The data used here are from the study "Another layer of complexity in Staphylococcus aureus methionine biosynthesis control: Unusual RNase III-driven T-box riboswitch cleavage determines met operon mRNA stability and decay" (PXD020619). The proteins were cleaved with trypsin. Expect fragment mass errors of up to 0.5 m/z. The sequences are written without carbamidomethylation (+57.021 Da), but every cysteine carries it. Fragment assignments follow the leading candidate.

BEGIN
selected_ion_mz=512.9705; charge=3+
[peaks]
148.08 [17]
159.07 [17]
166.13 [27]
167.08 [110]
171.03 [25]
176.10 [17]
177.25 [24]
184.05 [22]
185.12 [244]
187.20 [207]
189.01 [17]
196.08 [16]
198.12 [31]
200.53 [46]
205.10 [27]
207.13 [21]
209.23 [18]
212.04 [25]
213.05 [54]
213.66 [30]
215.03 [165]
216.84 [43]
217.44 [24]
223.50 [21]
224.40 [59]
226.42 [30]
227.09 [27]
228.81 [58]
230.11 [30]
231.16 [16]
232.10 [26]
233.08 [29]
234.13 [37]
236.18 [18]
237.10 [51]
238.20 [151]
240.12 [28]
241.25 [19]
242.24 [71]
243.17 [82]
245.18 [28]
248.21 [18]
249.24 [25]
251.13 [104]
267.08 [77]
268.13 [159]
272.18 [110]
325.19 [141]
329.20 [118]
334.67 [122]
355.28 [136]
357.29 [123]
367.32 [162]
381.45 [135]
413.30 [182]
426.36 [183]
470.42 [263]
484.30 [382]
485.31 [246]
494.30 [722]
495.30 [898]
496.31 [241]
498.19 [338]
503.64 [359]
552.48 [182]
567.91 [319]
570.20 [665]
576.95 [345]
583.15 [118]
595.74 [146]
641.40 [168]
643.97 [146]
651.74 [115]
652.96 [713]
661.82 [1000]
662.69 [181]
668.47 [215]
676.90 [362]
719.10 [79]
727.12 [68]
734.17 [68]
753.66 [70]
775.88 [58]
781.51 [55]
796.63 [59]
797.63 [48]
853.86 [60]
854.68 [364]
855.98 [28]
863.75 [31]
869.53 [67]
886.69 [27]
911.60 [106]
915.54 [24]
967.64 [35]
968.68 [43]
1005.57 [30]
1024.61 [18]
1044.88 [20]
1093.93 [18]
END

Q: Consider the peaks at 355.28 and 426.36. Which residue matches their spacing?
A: The spacing of 71.08 matches alanine (A), whose residue mass is 71.04.

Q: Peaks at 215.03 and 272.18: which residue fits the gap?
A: A difference of 57.15 is observed; it matches glycine (G), residue mass 57.02.

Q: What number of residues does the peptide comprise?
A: A total of 16 residues.

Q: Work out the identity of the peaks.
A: 185.12 y(1), 355.28 y(3), 426.36 y(4), 570.20 y(6), 869.53 y(9), 576.95 y(12)^2+, 661.82 y(14)^2+, 215.03 b(2), 272.18 b(3), 498.19 b(5), 668.47 b(7), 854.68 b(9), 967.64 b(10), 484.30 b(10)^2+, 1024.61 b(11), 641.40 b(14)^2+, 676.90 b(15)^2+, 167.08 y(1)-H2O, 238.20 y(2)-H2O, 367.32 b(4)-H2O, 187.20 a(2), 357.29 a(4), 470.42 a(5)

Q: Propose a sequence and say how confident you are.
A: TIGIIGLGEIGSAVAR[Label:13C(6)15N(4)] - 99%